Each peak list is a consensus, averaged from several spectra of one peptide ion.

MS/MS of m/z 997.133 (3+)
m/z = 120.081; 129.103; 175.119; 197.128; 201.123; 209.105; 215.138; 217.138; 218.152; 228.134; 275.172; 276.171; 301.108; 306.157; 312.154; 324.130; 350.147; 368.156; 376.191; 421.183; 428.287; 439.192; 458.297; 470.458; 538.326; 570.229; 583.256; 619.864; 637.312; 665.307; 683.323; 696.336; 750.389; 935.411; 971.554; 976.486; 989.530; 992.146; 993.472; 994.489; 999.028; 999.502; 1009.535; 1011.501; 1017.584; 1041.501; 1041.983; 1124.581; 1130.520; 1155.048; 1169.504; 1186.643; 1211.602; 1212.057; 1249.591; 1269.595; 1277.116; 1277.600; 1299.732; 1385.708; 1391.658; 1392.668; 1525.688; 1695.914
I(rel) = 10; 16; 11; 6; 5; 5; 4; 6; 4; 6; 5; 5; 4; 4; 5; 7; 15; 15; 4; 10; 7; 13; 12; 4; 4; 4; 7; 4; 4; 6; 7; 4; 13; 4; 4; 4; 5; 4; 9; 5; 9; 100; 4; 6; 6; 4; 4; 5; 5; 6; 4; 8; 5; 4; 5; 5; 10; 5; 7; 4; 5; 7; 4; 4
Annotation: {"Imm-F": 120.081, "y1": 175.119, "b3": 350.147, "y3": 376.191, "b4": 421.183, "y5": 637.312, "y6": 750.389, "y8": 993.472, "y8 iso1": 994.489, "y9": 1130.520, "y19^2": 1155.048, "y20^2": 1211.602}
Proposed peptides:
1. E(-18.01)THAM(+15.99)LLDVLSEQHEQHQDLFNSNR | very likely, 90%
Mods: cyclisation to pyroglutamate on E1 and oxidation on M5; Monoisotopic mass: 2988.3784 Da; Source protein: Chromosome partition protein MukB (mukB, P22523); Residues: 1281-1305

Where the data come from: The material is from Escherichia coli. Fragmentation = HCD.